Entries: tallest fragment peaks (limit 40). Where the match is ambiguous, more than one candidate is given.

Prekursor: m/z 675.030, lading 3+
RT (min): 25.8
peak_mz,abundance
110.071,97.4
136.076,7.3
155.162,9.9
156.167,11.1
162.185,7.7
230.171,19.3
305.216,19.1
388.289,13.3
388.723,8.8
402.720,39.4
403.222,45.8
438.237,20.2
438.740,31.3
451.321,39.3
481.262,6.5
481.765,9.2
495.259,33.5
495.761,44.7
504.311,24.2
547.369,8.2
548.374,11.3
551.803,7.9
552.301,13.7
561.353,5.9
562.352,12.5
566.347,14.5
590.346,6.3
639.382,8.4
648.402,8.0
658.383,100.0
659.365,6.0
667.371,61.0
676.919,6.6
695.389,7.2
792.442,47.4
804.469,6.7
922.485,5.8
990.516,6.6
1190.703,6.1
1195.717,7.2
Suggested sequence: (tmtpro)-AGAYHANLEPEDK(tmtpro) (very strong)
Chemical formula: C77[13C]14H141N19[15N]4O28; Theoretical neutral mass: 2022.0667 Da; Share of listed intensity explained: 50%; Bond coverage: 10 of 12; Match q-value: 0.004; Source protein: ATP-dependent DNA helicase Q1 (RECQL, P46063); Location: 341-353; Precursor neutral mass: 2022.068 Da; Specificity: one end was not made by the enzyme; Residues whose order the peaks leave open: A1-A3
Assigned peaks: imm(H) 110.071 | b4 667.371 | y4 792.442 | b5^2 402.720 | y1 451.321 | b7^2 495.259 | b3 504.311 | b6^2 438.237 | intact tag 305.216 | y2 566.347 | a4 639.382 | b8^2 551.803 | imm(Y) 136.076 | y3 695.389

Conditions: Source organism: Homo sapiens. Recorded for this sample: material: cells. Protein digestion was performed with trypsin. The spectra were recorded with HCD fragmentation.